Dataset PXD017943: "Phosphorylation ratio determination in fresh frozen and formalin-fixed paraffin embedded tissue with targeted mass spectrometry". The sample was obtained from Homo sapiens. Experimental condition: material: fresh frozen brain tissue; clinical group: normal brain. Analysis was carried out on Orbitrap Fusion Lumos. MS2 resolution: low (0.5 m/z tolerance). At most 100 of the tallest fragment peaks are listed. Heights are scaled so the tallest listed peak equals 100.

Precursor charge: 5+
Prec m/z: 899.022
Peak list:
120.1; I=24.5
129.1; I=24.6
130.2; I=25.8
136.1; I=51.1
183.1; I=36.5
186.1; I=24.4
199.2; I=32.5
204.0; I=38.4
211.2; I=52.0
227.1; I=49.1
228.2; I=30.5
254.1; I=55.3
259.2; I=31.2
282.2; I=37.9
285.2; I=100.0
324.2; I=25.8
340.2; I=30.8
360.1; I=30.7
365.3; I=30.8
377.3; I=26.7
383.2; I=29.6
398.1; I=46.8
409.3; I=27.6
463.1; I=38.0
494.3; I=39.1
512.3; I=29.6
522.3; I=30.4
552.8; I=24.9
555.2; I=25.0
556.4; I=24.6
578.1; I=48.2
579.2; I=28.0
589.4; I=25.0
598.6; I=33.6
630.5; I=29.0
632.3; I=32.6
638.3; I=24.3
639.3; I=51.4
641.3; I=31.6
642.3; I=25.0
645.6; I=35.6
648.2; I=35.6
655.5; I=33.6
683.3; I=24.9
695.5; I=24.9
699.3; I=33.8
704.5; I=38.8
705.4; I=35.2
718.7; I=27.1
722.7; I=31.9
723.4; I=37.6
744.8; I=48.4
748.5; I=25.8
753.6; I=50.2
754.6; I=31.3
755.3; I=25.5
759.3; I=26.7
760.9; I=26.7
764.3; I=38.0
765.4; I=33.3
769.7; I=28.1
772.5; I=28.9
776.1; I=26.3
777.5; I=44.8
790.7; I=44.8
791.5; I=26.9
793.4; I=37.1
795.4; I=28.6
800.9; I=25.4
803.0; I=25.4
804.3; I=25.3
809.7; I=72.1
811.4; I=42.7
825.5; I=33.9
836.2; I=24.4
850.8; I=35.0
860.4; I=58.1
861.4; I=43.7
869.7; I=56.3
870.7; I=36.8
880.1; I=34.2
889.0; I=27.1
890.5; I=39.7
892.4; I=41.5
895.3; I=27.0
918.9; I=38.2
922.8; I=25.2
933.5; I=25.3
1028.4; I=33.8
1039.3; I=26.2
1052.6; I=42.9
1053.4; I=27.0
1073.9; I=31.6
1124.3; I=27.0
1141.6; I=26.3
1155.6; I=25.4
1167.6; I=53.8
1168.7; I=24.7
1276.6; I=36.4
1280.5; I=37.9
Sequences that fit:
  FHLNDLAC(cam)HS(ph)VLPLLLTSSHHNALLTPELDC(cam)QWDSDNK, probability 20%
  FHLNDLAC(cam)HSVLPLLLTS(ph)SHHNALLTPELDC(cam)QWDSDNK, probability 20%
  FHLNDLAC(cam)HSVLPLLLTSS(ph)HHNALLTPELDC(cam)QWDSDNK, probability 20%
  FHLNDLAC(cam)HSVLPLLLTSSHHNALLT(ph)PELDC(cam)QWDSDNK, probability 15%
Too few site-determining ions to place the modification firmly.
Interpreted peaks, taking the likeliest candidate: imm. F at 120.1, y(1)-H2O at 129.1, b(2) at 285.2, b(3) at 398.1, y(4) at 463.1, b(4) at 512.3, y(5) at 578.1, b(10)-H3PO4^2 at 589.4, b(10)^2 at 638.3, b(12)-H3PO4^2 at 695.5, y(6) at 764.3, y(13)^2 at 804.3, b(7) at 811.4, y(7) at 892.4, b(27)^3 at 1028.4, y(8) at 1052.6, y(8) isotope at 1053.4, y(9) at 1167.6, y(10) at 1280.5